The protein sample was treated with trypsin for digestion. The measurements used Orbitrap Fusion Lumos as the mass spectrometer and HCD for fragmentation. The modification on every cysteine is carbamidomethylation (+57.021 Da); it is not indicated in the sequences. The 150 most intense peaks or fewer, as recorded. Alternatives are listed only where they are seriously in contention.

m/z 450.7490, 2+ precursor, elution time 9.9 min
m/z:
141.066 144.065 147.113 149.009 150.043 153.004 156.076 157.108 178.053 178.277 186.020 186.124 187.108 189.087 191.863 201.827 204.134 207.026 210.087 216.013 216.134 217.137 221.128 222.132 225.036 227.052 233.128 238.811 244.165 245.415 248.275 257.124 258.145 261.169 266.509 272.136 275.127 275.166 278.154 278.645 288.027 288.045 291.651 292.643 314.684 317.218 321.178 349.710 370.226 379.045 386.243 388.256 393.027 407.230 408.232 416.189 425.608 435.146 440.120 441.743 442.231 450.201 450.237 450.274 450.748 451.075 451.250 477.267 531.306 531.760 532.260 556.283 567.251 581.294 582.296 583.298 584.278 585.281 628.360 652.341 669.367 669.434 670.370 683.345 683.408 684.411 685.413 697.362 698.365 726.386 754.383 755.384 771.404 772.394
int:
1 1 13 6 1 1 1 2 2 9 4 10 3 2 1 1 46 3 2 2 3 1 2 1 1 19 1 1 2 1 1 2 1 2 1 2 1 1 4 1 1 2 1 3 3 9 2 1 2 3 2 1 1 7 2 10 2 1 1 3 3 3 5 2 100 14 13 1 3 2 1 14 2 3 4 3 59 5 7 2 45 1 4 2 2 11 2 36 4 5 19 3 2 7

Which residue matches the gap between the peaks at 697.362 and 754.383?
Difference 57.021, in line with glycine (G) (residue mass 57.021).

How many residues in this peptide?
The peptide is 9 residues long.

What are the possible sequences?
RDSGPAIGK
Estimated confidence: 0.99

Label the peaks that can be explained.
147.113 [y(1)]; 186.124 [y(2)-H2O]; 187.108 [y(2)-NH3]; 204.134 [y(2)]; 257.124 [b(5)^2]; 272.136 [b(2)]; 292.643 [b(6)^2]; 317.218 [y(3)]; 388.256 [y(4)]; 416.189 [b(4)]; 441.743 [parent-H2O^2]; 442.231 [parent-NH3^2]; 450.748 [parent^2]; 451.250 [parent^2 13C]; 556.283 [a(6)]; 567.251 [b(6)-NH3]; 584.278 [b(6)]; 585.281 [b(6) 13C]; 669.367 [a(7)]; 670.370 [a(7) 13C]; 697.362 [b(7)]; 698.365 [b(7) 13C]; 726.386 [a(8)]; 754.383 [b(8)]; 755.384 [b(8) 13C]

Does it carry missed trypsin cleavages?
Count: 1. Location: after R1.

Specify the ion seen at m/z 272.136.
What appears at m/z 272.136 is b(2), namely the first 2 residues (RD), charge 1+.

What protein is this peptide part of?
Zinc finger protein with KRAB and SCAN domains 1 (ZKSCAN1, P17029, Homo sapiens), residues 328 to 336.

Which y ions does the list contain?
y1, y2, y3 and y4.